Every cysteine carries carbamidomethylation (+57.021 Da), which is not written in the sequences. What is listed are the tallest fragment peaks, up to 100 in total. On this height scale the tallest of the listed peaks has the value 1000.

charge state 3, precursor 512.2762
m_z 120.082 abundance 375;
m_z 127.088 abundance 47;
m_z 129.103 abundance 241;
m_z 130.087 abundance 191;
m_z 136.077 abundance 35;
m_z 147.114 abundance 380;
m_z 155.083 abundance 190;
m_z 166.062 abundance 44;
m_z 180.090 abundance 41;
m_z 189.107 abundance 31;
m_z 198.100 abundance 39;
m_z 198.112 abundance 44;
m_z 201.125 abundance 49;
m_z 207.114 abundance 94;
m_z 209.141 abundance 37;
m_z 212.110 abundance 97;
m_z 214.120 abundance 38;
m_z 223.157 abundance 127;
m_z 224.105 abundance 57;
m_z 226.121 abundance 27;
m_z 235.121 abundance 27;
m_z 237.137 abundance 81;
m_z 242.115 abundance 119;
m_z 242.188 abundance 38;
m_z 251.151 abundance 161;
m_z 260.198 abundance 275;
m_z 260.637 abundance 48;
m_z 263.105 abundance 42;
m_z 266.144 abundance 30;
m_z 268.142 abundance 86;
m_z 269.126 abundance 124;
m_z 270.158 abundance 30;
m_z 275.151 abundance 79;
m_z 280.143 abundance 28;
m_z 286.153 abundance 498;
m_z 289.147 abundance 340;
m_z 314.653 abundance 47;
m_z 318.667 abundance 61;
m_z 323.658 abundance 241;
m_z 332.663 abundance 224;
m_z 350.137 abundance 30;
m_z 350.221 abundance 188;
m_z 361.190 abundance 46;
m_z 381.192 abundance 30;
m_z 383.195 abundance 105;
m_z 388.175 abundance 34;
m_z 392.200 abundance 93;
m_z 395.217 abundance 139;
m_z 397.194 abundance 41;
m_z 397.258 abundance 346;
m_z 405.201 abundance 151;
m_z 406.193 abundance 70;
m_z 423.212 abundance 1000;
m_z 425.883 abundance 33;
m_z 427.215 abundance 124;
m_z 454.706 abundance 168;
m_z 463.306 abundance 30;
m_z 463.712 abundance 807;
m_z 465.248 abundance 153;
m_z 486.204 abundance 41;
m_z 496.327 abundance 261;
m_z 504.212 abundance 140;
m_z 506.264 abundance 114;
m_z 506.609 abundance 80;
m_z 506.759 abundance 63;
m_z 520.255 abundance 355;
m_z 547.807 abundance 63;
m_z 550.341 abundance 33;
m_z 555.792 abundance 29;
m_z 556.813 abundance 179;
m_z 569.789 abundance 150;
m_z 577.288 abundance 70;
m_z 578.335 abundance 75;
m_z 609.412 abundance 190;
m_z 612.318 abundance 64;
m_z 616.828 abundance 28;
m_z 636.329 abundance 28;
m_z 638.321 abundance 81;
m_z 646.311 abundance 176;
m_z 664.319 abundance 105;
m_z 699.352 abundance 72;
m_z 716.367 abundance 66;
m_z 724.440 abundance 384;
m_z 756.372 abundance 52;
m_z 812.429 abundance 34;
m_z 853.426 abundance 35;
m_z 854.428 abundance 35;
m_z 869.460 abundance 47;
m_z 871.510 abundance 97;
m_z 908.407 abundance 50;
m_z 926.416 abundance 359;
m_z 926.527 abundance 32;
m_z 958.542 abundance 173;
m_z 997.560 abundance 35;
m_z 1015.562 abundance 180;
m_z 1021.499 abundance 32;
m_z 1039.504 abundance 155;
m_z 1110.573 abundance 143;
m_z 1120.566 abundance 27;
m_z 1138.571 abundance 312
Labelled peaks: 147.114 y1, 260.198 y2, 397.258 y3, 496.327 y4, 609.412 y5, 724.440 y6, 871.510 y7, 958.542 y8, 1015.562 y9, 556.813 y10++, 286.153 b2, 423.212 b3, 212.110 b3++, 260.637 b4++, 577.288 b5, 289.147 b5++, 664.319 b6, 332.663 b6++, 926.416 b8, 463.712 b8++, 1039.504 b9, 520.255 b9++, 1138.571 b10, 569.789 b10++, 638.321 b11++, 129.103 y1-H2O, 130.087 y1-NH3, 242.188 y2-H2O, 997.560 y9-H2O, 547.807 y10-H2O++, 616.828 y11-NH3++, 268.142 b2-H2O, 269.126 b2-NH3, 405.201 b3-H2O, 280.143 b5-H2O++, 646.311 b6-H2O, 323.658 b6-H2O++, 397.194 b7-H2O++, 908.407 b8-H2O, 454.706 b8-H2O++, 1021.499 b9-H2O, 1120.566 b10-H2O, 395.217 a3, 636.329 a6, 1110.573 a10, 127.088 int. PG-CO, 155.083 int. PG, 209.141 int. VH-CO, 223.157 int. HI-CO, 224.105 int. PGS-H2O, 235.121 int. HP, 237.137 int. VH, 242.115 int. PGS, 251.151 int. HI, 263.105 int. FD, 350.137 int. SFD, 350.221 int. IVH, 463.306 int. IVHI, 465.248 int. DIVH, 504.212 int. PGSFD, 120.082 immonium F
Interpretation: ERHPGSFDIVHIK 0.99
Modified residues: none; Error: +1.0 ppm; Explained intensity: 84%; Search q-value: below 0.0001

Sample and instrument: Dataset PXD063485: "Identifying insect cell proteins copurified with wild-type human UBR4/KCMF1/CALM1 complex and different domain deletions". The sample was sourced from Trichoplusia ni. Experimental condition: strain: High Five cells; material: purified recombinant human UBR4/KCMF1/CALM1 complex with copurified insect proteins; extract: HisTrap affinity and size-exclusion purification. Enzyme: trypsin. Tandem mass spectra were obtained on Orbitrap Exploris 480 by means of HCD fragmentation.